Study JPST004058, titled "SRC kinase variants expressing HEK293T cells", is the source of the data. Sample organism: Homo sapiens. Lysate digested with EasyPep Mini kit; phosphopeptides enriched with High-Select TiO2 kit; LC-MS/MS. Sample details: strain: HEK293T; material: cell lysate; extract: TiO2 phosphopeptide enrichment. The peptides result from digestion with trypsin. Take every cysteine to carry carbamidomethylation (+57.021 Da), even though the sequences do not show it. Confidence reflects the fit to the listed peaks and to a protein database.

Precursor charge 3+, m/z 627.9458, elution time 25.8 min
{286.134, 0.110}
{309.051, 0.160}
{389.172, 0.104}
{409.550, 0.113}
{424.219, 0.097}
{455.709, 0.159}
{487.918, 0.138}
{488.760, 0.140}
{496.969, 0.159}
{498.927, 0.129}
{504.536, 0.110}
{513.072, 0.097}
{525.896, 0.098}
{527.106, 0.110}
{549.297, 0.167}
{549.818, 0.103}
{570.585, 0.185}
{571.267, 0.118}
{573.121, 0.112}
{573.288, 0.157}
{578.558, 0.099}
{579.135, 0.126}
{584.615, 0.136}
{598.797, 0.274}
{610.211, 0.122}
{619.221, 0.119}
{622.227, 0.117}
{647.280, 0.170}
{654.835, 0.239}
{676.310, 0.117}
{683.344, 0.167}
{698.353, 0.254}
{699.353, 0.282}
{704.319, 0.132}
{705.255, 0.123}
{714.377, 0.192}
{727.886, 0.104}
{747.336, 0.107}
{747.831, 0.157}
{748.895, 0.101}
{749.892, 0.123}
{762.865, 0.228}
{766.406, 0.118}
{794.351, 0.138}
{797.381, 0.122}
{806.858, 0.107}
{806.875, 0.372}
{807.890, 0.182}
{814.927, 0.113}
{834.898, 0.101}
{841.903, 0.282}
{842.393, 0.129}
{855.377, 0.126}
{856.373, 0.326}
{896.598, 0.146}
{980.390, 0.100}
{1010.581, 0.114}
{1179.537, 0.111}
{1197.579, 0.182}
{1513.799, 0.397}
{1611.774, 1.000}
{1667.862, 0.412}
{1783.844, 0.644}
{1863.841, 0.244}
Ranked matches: {"TASESISNLS(ph)EAGS(ph)IKK": "85%", "TASESIS(ph)NLSEAGS(ph)IKK": "10%"}
These differ only in where the modification sits.
Modified residues: phosphorylation on S10 and phosphorylation on S14; Formula: C71H126N20O35P2; Monoisotopic mass: 1880.8170 Da; Cleavages seen: 5 of 16; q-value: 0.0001; Protein: CAP-Gly domain-containing linker protein 1 (CLIP1, P30622); Residues: 191-207; Neutral mass: 1880.816 Da; Order not fixed by the main ion series: T1-A2, S3-E4, S5-I6, N8-E11, A12-K17
Ion assignments, taking the likeliest candidate: y15-H3PO4 (1611.774), y16-H3PO4^2 (841.903), y13-H3PO4^2 (698.353), y12-H3PO4^2 (654.835), y14-H3PO4^2 (762.865), y15^3 (570.585), y11^2 (647.280), y6 (683.344), y15^2 (855.377), b6-H2O (571.267), b7 (676.310), y13^2 (747.336), b4 (389.172)